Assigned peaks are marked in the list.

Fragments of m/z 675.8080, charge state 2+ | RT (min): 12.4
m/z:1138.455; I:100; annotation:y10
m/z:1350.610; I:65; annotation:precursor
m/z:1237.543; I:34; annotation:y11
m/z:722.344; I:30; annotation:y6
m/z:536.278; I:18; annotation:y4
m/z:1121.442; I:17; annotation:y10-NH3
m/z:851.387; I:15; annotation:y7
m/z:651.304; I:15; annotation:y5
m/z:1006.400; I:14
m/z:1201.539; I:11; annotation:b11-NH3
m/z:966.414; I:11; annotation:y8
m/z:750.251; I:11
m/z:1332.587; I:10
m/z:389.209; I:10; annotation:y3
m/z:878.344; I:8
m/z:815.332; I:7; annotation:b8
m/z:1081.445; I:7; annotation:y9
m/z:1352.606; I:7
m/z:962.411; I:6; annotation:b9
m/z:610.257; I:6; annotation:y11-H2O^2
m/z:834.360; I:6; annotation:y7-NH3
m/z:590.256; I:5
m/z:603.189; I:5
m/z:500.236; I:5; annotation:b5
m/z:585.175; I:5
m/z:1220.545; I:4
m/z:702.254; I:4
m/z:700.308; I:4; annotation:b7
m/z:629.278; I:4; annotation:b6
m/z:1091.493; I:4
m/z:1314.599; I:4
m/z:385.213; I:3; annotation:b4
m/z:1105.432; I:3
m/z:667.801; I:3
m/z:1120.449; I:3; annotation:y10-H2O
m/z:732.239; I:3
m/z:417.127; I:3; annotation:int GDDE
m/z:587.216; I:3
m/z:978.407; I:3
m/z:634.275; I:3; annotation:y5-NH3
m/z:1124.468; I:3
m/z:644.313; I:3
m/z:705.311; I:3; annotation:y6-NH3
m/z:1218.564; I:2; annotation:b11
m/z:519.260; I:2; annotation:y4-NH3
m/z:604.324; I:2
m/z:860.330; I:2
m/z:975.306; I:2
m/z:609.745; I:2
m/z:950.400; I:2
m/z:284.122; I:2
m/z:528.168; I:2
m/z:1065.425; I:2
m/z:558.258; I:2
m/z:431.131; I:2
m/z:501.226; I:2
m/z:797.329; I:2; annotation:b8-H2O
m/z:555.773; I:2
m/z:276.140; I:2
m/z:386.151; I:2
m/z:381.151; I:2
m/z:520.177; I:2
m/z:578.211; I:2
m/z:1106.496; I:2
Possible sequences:
1. IVGDDEADFKQN: 99%
Modifications: none | Error: -6.3 ppm | Intensity explained: 74% | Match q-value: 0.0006 | Stretches of unproven order: K10-Q11

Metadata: Digestion: trypsin. Instrument used: timsTOF Pro.